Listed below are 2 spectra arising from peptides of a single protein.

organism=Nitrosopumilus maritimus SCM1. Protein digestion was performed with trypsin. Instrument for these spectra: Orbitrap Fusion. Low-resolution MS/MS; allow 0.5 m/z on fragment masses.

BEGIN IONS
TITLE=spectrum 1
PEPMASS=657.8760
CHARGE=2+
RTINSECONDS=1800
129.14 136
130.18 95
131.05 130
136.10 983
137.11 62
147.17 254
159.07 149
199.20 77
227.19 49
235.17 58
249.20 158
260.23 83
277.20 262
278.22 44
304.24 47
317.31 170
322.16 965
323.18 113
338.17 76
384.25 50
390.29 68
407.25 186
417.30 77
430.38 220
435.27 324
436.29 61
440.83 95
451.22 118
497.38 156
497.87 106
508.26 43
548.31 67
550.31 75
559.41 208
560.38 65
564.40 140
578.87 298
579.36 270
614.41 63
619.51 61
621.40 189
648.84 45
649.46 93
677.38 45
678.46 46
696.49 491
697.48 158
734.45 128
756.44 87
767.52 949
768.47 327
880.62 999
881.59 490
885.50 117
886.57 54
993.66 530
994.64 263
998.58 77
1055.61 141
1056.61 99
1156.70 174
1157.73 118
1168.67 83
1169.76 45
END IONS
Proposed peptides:
  SAYLLAHEIGLK 99%
Explained peaks: 147.17 is y1, 260.23 is y2, 317.31 is y3, 430.38 is y4, 559.41 is y5, 696.49 is y6, 767.52 is y7, 384.25 is y7 2+, 880.62 is y8, 440.83 is y8 2+, 993.66 is y9, 497.38 is y9 2+, 1156.70 is y10, 578.87 is y10 2+, 614.41 is y11 2+, 159.07 is b2, 322.16 is b3, 435.27 is b4, 548.31 is b5, 619.51 is b6, 756.44 is b7, 885.50 is b8, 998.58 is b9, 1055.61 is b10, 1168.67 is b11, 129.14 is y1-H2O, 678.46 is y6-H2O, 304.24 is b3-H2O, 417.30 is b4-H2O, 131.05 is a2, 407.25 is a4, 648.84 is precursor-H2O 2+, 136.10 is Y immonium, 436.29 is b4 isotope, 560.38 is y5 isotope, 697.48 is y6 isotope, 768.47 is y7 isotope, 881.59 is y8 isotope, 886.57 is b8 isotope, 994.64 is y9 isotope, 1056.61 is b10 isotope, 1157.73 is y10 isotope, 1169.76 is b11 isotope

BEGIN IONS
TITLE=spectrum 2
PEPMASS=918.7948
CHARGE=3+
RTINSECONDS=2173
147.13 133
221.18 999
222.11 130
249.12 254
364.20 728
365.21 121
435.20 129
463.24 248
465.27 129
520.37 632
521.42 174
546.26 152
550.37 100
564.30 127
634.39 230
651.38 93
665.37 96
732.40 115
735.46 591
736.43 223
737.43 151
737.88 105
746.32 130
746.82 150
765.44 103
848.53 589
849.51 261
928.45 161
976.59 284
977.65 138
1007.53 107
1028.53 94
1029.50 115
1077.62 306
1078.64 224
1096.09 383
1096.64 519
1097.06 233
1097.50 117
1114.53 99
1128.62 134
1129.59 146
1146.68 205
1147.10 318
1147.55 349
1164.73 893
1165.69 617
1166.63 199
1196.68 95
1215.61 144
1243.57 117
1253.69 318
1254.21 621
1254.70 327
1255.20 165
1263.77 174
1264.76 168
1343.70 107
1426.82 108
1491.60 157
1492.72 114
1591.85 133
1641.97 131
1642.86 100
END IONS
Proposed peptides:
  TFDVTPSEHVTNYVSTQITNPYIK 99%
Explained peaks: 147.13 is y1, 520.37 is y4, 634.39 is y5, 735.46 is y6, 848.53 is y7, 976.59 is y8, 1077.62 is y9, 1164.73 is y10, 1263.77 is y11, 1426.82 is y12, 1641.97 is y14, 1096.09 is y19 2+, 1253.69 is y22 2+, 249.12 is b2, 364.20 is b3, 463.24 is b4, 564.30 is b5, 1491.60 is b13, 746.82 is b13 2+, 546.26 is b5-H2O, 221.18 is a2, 1146.68 is y20 2+ or y10-H2O, 365.21 is b3 isotope, 521.42 is y4 isotope, 736.43 is y6 isotope, 849.51 is y7 isotope, 977.65 is y8 isotope, 1078.64 is y9 isotope, 1165.69 is y10 isotope, 1264.76 is y11 isotope, 1492.72 is b13 isotope, 1642.86 is y14 isotope

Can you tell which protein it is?
Vitamin B12-dependent ribonucleotide reductase (Nmar_1627, A9A645).

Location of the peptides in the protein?
SAYLLAHEIGLK (765-776), TFDVTPSEHVTNYVSTQITNPYIK (801-824).

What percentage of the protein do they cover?
36 of 884 residues; coverage 4%.